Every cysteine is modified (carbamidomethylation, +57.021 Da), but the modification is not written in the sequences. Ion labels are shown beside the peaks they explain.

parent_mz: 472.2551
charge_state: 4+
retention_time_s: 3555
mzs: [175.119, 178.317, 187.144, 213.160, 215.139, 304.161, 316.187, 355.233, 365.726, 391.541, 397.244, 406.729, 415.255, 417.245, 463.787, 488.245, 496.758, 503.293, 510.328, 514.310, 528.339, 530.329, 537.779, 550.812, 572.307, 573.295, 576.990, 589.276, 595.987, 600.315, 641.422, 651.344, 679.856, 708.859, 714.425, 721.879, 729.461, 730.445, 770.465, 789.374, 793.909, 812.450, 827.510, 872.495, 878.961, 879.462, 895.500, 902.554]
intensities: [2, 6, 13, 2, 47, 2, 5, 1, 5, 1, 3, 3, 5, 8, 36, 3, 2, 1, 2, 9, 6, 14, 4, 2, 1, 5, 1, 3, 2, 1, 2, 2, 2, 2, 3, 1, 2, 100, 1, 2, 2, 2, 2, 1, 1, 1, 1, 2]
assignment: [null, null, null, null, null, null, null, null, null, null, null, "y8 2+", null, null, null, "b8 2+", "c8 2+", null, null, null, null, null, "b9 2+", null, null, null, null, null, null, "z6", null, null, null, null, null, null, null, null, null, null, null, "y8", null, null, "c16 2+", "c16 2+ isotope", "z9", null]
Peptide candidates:
1. HQQHSMILVPVDTPGVK (confidence 0.90)
Calculated mass: 1884.9880 Da | Precursor mass error: +1.7 ppm | Residues the ladder does not order: H1-L8, P10-V11, D12-V16
Further peaks fit a co-eluting peptide: TITVLIER, 2+, precursor 472.79. Ions: y1 175.119, b2 215.139, y2 304.161, b3 316.187, b4 415.255, y3 417.245, b5 528.339, y4 530.329, b6 641.422, y6 730.445, b7 770.465

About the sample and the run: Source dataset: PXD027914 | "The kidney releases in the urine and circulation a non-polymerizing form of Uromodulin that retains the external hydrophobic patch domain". Conditions of this sample: organism: Homo sapiens; method: Orbitrap Fusion Lumos, trypsin digest, EThcD. The digestion used trypsin. The peptide ions were fragmented by EThcD.